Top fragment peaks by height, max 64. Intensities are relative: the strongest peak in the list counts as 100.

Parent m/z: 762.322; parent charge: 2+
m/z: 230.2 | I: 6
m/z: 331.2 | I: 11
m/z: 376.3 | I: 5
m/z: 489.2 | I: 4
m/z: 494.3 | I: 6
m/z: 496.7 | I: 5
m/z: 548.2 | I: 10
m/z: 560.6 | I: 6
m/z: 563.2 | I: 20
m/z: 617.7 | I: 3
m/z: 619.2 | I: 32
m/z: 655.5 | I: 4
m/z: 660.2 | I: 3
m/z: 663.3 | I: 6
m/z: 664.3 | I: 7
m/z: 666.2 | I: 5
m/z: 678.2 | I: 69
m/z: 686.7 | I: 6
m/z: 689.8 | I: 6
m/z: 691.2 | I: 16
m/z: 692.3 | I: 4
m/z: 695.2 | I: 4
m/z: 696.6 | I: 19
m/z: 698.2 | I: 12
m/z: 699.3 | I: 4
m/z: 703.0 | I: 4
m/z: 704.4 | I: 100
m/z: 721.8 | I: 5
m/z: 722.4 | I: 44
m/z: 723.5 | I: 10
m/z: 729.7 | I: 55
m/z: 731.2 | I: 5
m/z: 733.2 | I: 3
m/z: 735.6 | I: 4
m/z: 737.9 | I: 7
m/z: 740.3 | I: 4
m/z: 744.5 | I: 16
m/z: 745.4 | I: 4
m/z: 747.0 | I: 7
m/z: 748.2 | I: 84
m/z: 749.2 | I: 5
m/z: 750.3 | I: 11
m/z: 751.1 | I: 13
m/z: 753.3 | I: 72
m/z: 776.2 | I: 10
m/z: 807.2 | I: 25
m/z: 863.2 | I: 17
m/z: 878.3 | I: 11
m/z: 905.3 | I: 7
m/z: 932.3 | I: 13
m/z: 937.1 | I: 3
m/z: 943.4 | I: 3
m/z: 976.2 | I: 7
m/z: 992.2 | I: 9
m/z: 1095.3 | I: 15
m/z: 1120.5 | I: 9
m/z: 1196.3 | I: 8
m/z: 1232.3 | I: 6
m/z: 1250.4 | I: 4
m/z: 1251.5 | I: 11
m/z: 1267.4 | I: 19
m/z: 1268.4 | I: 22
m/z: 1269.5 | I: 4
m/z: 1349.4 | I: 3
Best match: (+229.16)-TYS(+79.97)DEANQMR
Conf.: very strong
Runners-up: -
Mods: a TMT 6/10/11-plex tag on the N-terminus and phosphorylation on S3
Formula: C56[13C]4H96N16[15N]O25PS
Calculated monoisotopic mass: 1522.6326 Da
Explained intensity: 48%
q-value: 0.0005
Protein: Rab11 family-interacting protein 5 (RAB11FIP5, Q9BXF6)
Protein's organism: Homo sapiens
Neutral mass: 1522.629 Da
Stretches of unproven order: N7-M9
Marked peaks:
y4+: 548.2
y5+ +A: 619.2
y6+ +E: 748.2
y7+ +D: 863.2
b1+ +(+229.16)-T: 331.2
b2+ +Y: 494.3
b4+ +S(+79.97)D: 776.2
b5+ +E: 905.3
b6+ +A: 976.2
b9+ +NQM: 1349.4
y6-NH3+: 731.2
y8-H3PO4+: 932.3
y9-H3PO4+: 1095.3
b3-H3PO4+: 563.2
b4-H3PO4+: 678.2
b5-H3PO4+: 807.2
b6-H3PO4+: 878.3
b7-H3PO4+: 992.2
b8-H3PO4+: 1120.5
b9-H3PO4+: 1251.5
precursor-H2O++: 753.3
y6+ iso1: 749.2

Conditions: Taxon: Homo sapiens. The peptides come from proteins digested with trypsin. The instrument was Orbitrap Fusion Lumos, and the fragmentation method was CID. MS2 resolution: low (0.5 m/z tolerance).